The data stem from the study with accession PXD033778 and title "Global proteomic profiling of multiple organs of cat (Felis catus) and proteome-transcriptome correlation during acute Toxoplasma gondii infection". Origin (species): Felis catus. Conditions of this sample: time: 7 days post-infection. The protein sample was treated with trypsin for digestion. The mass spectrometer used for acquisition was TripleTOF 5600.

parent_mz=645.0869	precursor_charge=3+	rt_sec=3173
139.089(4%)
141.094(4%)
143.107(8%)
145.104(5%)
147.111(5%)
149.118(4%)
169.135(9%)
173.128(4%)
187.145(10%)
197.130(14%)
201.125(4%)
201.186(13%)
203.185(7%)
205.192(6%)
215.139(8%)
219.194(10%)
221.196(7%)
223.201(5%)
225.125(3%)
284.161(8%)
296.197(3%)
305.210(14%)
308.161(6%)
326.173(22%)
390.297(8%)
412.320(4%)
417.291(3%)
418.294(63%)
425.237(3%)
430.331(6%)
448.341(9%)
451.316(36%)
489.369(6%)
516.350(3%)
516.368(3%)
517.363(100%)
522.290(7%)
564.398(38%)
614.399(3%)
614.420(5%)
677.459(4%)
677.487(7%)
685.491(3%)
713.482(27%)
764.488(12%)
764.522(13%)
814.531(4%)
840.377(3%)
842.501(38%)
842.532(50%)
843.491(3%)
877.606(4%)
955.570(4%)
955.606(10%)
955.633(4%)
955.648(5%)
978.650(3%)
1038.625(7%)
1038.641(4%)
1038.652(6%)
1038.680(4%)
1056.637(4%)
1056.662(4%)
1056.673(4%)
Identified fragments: 451.316 y1; 564.398 y2; 677.487 y3; 764.522 y4; 877.606 y5; 978.650 y6; 418.294 b1; 517.363 b2; 614.420 b3; 713.482 b4; 842.532 b5; 955.606 b6; 1056.662 b7; 1038.652 b7-H2O; 390.297 a1; 489.369 a2; 685.491 a4; 814.531 a5; 169.135 internal VP-CO; 173.128 internal IS-CO; 187.145 internal IT-CO; 197.130 internal VP; 201.125 internal IS; 215.139 internal IT; 296.197 internal VPV; 308.161 internal PVE-H2O; 326.173 internal PVE; 425.237 internal VPVE; 305.210 whole tag
ID: [iTRAQ8plex]-IVPVEITISLLK[iTRAQ8plex]
Estimated confidence: very strong
PTMs: an iTRAQ 8-plex tag on the N-terminus and an iTRAQ 8-plex tag on K12
Mass error: -5.0 ppm
Backbone bonds with an ion: 11 of 11
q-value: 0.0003
Precursor neutral mass: 1932.239 Da